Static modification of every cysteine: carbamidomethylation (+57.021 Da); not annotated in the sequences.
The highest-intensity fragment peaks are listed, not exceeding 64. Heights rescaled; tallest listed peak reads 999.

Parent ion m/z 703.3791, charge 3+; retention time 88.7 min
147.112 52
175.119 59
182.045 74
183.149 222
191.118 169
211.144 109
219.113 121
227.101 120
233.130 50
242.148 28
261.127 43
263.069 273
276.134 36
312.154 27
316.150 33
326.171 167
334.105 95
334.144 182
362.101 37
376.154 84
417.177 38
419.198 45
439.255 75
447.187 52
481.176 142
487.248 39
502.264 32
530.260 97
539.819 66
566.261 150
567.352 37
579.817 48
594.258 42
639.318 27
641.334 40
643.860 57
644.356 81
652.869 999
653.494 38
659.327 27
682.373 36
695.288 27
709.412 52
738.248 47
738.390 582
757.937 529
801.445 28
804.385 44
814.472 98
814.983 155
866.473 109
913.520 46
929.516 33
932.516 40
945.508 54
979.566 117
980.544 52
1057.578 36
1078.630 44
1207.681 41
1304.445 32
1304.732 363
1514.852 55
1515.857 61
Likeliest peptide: FADM(ox)LPIPEVLKPHQQTK
ID confidence: 0.99
Other possibilities: -
Modified residues: oxidation on M4
Monoisotopic mass: 2107.1136 Da
Precursor error: +0.9 ppm
Explained intensity: 85%
Cleavages seen: 13 of 17
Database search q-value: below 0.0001
Source protein: Spore copper-dependent laccase (Outer coat) (BATR1942_00660, A0ABN3Z8T9)
Position in protein: 6-23
Neutral mass: 2107.115 Da
Annotated peaks:
147.112 52 y1
175.119 59 none
182.045 74 none
183.149 222 internal LP-CO
191.118 169 a2
211.144 109 internal LP
219.113 121 b2
227.101 120 internal PE
233.130 50 internal M(ox)L-CO
242.148 28 none
261.127 43 internal M(ox)L
263.069 273 internal DM(ox)
276.134 36 none
312.154 27 none
316.150 33 none
326.171 167 internal PEV
334.105 95 internal ADM(ox)
334.144 182 b3
362.101 37 none
376.154 84 internal DM(ox)L
417.177 38 b4-CH4SO
419.198 45 none
439.255 75 internal IPEV
447.187 52 internal ADM(ox)L
481.176 142 b4
487.248 39 y4-NH3
502.264 32 none
530.260 97 b5-CH4SO
539.819 66 y9 2+
566.261 150 a5
567.352 37 internal PEVLK
579.817 48 none
594.258 42 b5
639.318 27 none
641.334 40 y5
643.860 57 y11-H2O 2+
644.356 81 y11-NH3 2+
652.869 999 y11 2+
653.494 38 none
659.327 27 none
682.373 36 none
695.288 27 none
709.412 52 y12 2+
738.248 47 none
738.390 582 y6
757.937 529 y13 2+
801.445 28 none
804.385 44 b7
814.472 98 y14 2+
814.983 155 none
866.473 109 y7
913.520 46 none
929.516 33 none
932.516 40 none
945.508 54 y16 2+
979.566 117 y8
980.544 52 none
1057.578 36 none
1078.630 44 y9
1207.681 41 y10
1304.445 32 none
1304.732 363 y11
1514.852 55 y13
1515.857 61 y13 M+1

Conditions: The sample was obtained from Bacillus atrophaeus ATCC 9372. Conditions of this sample: strain: ATCC 9372; material: spores; extract: SDS-PAGE single band, trypsin digest. Digest: trypsin. Acquisition instrument: Q Exactive HF.